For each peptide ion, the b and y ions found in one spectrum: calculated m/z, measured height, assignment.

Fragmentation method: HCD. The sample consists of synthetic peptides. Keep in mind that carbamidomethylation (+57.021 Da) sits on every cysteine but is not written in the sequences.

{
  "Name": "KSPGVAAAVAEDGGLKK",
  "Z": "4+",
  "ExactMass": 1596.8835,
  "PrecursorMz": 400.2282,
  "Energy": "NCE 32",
  "x": [147.113, 157.097, 216.134, 223.160, 251.671, 270.661, 275.208, 306.179, 309.184, 313.187, 370.208, 373.706, 388.292, 409.224, 445.313, 458.759, 469.277, 491.272, 494.277, 502.335, 529.796, 540.314, 565.314, 611.351, 617.362, 682.388, 746.404, 817.441, 916.510, 987.547],
  "y": [61, 25, 7, 5, 7, 9, 33, 4, 4, 16, 29, 5, 7, 46, 7, 27, 51, 4, 13, 36, 7, 36, 5, 20, 53, 9, 45, 100, 12, 5],
  "label": ["y1+", "b3++", "b2+", "y4++", "y5++", "b6++", "y2+", "b7++", "y6++", "b3+", "b4+", "y7++", "y3+", "y8++", "y4+", "y9++", "b5+", "b11++", "y10++", "y5+", "y11++", "b6+", "y12++", "b7+", "y6+", "b8+", "y7+", "y8+", "y9+", "y10+"]
}

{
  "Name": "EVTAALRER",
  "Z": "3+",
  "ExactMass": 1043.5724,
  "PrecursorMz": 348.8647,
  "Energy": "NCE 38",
  "x": [175.119, 287.177, 304.162, 322.696, 358.214, 408.738, 644.384],
  "y": [100, 3, 8, 15, 28, 28, 4],
  "label": ["y1+", "y4++", "y2+", "y5++", "y6++", "y7++", "y5+"]
}

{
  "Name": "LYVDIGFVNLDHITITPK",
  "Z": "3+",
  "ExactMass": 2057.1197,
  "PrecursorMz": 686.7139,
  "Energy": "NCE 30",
  "x": [147.113, 244.166, 277.155, 345.213, 376.223, 491.250, 559.345, 576.325, 625.859, 672.429, 699.393, 727.904, 784.446, 809.488, 841.959, 891.493, 924.515, 973.025, 1037.599, 1151.642, 1250.710, 1397.779, 1454.800],
  "y": [5, 73, 100, 39, 3, 18, 18, 15, 18, 3, 12, 64, 29, 17, 29, 45, 15, 9, 11, 35, 21, 5, 10],
  "label": ["y1+", "y2+", "b2+", "y3+", "b3+", "b4+", "y5+", "y10++", "y11++", "y6+", "y12++", "y13++", "y14++", "y7+", "y15++", "y16++", "y8+", "y17++", "y9+", "y10+", "y11+", "y12+", "y13+"]
}

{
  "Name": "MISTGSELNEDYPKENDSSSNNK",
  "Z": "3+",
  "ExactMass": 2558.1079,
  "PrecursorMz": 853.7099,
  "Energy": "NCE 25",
  "x": [245.132, 261.156, 332.164, 610.281, 636.295, 691.813, 870.869, 927.411, 991.932, 1035.448, 1063.959, 1114.483, 1149.987, 1157.999, 1214.541, 1219.555, 1382.618],
  "y": [40, 3, 9, 7, 8, 4, 12, 12, 12, 18, 34, 29, 7, 100, 4, 10, 4],
  "label": ["b2+", "y2+", "b3+", "y11++", "y6+", "y12++", "y15++", "y16++", "y17++", "y18++", "y19++", "y20++", "b21++", "y21++", "y22++", "y11+", "y12+"]
}

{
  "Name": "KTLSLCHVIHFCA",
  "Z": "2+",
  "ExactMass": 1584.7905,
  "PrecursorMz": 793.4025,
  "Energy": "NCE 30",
  "x": [230.150, 250.086, 343.234, 397.154, 430.266, 470.258, 534.213, 543.350, 595.329, 622.289, 647.297, 668.863, 678.831, 729.355, 746.365, 748.879, 840.440, 883.424, 939.508, 1043.455, 1052.592, 1156.539, 1189.651, 1243.571, 1356.655, 1457.703],
  "y": [13, 56, 12, 53, 8, 12, 100, 13, 98, 11, 41, 59, 25, 25, 19, 38, 26, 31, 47, 30, 74, 14, 29, 27, 14, 7],
  "label": ["b2+", "y2+", "b3+", "y3+", "b4+", "b8++", "y4+", "b5+", "b10++", "y10++", "y5+", "b11++", "y11++", "y12++", "y6+", "b12++", "b7+", "y7+", "b8+", "y8+", "b9+", "y9+", "b10+", "y10+", "y11+", "y12+"]
}

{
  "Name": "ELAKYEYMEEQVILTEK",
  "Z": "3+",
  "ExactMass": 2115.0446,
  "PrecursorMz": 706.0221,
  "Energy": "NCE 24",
  "x": [147.113, 243.134, 377.203, 490.287, 603.371, 610.316, 702.440, 734.372, 757.348, 830.498, 870.432, 897.435, 937.466, 959.541, 1088.583, 1157.518, 1286.561],
  "y": [71, 24, 47, 72, 100, 24, 71, 31, 21, 32, 22, 69, 40, 57, 26, 40, 21],
  "label": ["y1+", "b2+", "y3+", "y4+", "y5+", "y10++", "y6+", "b6+", "b12++", "y7+", "b14++", "b7+", "y15++", "y8+", "y9+", "b9+", "b10+"]
}

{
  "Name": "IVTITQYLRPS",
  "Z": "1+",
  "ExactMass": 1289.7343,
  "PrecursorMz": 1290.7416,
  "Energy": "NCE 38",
  "x": [203.103, 213.160, 314.207, 359.204, 427.292, 472.288, 528.339, 635.351, 656.398, 819.461, 1088.646],
  "y": [29, 74, 100, 11, 28, 11, 20, 13, 15, 15, 22],
  "label": ["y2+", "b2+", "b3+", "y3+", "b4+", "y4+", "b5+", "y5+", "b6+", "b7+", "b9+"]
}

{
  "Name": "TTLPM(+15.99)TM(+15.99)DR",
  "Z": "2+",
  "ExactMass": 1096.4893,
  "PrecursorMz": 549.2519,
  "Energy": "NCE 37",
  "x": [175.119, 203.103, 290.146, 391.662, 437.181, 448.204, 538.229, 685.264, 782.317, 895.401],
  "y": [20, 45, 2, 100, 2, 3, 23, 16, 61, 5],
  "label": ["y1+", "b2+", "y2+", "y6++", "y3+", "y7++", "y4+", "y5+", "y6+", "y7+"]
}

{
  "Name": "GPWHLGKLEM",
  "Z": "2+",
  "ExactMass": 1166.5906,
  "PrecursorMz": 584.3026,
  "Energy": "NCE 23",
  "x": [150.058, 155.081, 279.101, 341.161, 392.185, 414.226, 445.256, 478.220, 507.265, 509.777, 520.280, 555.792, 577.301, 591.304, 648.325, 690.385, 776.420, 827.444, 889.504, 1013.524, 1018.547],
  "y": [9, 5, 6, 8, 4, 3, 4, 15, 17, 100, 3, 3, 26, 26, 3, 20, 10, 23, 18, 4, 10],
  "label": ["y1+", "b2+", "y2+", "b3+", "y3+", "y7++", "b8++", "b4+", "y8++", "b9++", "y4+", "y9++", "y5+", "b5+", "b6+", "y6+", "b7+", "y7+", "b8+", "y8+", "b9+"]
}